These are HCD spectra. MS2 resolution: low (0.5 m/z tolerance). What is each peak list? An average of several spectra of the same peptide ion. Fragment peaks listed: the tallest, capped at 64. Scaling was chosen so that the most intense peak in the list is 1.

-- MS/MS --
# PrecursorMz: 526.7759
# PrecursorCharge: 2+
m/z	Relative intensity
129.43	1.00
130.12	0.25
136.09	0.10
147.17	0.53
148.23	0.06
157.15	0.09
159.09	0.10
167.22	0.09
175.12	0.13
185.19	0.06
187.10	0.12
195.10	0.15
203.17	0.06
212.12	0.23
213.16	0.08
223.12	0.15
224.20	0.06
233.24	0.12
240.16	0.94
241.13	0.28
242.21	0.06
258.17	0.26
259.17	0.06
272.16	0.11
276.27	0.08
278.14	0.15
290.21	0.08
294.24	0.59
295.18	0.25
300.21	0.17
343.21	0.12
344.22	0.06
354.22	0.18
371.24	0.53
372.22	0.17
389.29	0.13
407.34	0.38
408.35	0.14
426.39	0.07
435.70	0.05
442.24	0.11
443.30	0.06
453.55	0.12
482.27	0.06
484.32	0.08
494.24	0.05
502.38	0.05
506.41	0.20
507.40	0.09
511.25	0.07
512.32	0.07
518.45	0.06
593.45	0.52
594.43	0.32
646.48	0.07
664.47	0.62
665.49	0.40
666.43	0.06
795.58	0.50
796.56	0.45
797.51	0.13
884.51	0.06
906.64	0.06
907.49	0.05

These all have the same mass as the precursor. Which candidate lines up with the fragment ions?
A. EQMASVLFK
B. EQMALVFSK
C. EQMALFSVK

A: EQMASVLFK.

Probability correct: 99%
Peak assignments:
130.12 → y1-NH3
147.17 → y1
240.16 → b2-H2O
258.17 → b2
276.27 → y2-H2O
294.24 → y2
371.24 → b3-H2O
389.29 → b3 or y3-H2O
407.34 → y3
408.35 → y3 13C
442.24 → b4-H2O
506.41 → y4
507.40 → y4 13C
593.45 → y5
664.47 → y6
795.58 → y7